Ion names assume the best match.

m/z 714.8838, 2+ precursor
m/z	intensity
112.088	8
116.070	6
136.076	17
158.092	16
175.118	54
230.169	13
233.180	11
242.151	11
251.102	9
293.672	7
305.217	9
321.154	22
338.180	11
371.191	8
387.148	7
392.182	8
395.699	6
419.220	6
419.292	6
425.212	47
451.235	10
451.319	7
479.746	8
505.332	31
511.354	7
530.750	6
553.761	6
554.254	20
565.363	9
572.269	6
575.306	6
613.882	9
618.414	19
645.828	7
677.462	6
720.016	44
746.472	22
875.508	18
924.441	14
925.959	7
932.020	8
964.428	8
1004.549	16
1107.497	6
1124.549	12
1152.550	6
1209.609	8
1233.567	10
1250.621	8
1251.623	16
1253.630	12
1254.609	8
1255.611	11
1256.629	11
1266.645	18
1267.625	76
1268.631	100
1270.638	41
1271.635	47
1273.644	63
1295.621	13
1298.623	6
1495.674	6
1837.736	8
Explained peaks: 175.12 = y1, 338.18 = y2, 425.21 = y3, 554.25 = y4, 924.44 = y7, 505.33 = b2, 618.41 = b3, 746.47 = b4, 875.51 = b5, 1004.55 = b6, 158.09 = y1-NH3, 321.15 = y2-NH3, 371.19 = internal LQE, 387.15 = internal QEE, 112.09 = R-NH3 immonium, 136.08 = Y immonium
Peptide: [TMTpro]-SLLQEESYR
Confidence: very high
Molecular formula: C56[13C]7H102N14[15N]2O21
Mass error: -3.5 ppm
Bonds covered: 7 of 8
Residues the ladder does not order: S1-L2

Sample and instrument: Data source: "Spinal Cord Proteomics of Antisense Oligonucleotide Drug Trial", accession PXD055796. The sample was taken from Homo sapiens. Recorded for this sample: run type: fraction series; material: spinal cord tissue; extract: high-pH reversed-phase peptide fraction; fraction: 62. Proteins were cut into peptides with trypsin. MS instrument: Orbitrap Astral | fragmentation: HCD.